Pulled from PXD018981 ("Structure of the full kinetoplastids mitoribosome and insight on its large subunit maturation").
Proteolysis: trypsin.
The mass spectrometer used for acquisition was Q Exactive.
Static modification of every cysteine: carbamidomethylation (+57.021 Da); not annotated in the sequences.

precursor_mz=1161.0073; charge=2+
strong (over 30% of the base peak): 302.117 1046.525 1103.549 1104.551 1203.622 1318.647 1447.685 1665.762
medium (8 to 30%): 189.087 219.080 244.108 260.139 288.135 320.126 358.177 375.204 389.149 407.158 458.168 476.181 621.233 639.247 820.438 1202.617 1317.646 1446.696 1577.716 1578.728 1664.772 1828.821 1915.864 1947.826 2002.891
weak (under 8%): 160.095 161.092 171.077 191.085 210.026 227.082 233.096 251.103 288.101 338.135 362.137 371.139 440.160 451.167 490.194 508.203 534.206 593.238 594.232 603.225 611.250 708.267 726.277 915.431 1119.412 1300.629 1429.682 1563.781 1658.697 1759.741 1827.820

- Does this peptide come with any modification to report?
  Negative.

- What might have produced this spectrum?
  STMSSYSMEDVGPERTSTWGL
Confidence: 99%

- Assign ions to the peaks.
  375.204: y3 +WGL
820.438: y7
1046.525: y9 +PE
1103.549: y10 +G
1202.617: y11 +V
1317.646: y12 +D
1446.696: y13 +E
1577.716: y14 +M
1664.772: y15 +S
1827.820: y16 +Y
189.087: b2 +ST
320.126: b3 +M
407.158: b4 +S
1119.412: b10
1300.629: y12-NH3
1429.682: y13-NH3
171.077: b2-H2O
302.117: b3-H2O
389.149: b4-H2O
476.181: b5-H2O
639.247: b6-H2O
726.277: b7-H2O
161.092: a2
191.085: int. MS-CO
219.080: int. MS
233.096: int. TM
244.108: int. WG
251.103: int. SY
260.139: int. TW-CO
288.135: int. TW
338.135: int. SSY
1104.551: y10 13C
1203.622: y11 13C
1318.647: y12 13C

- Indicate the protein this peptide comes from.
  Uncharacterized protein (LtaPh_2209500, A0A640KGX4, Leishmania tarentolae), residues 1194 to 1214.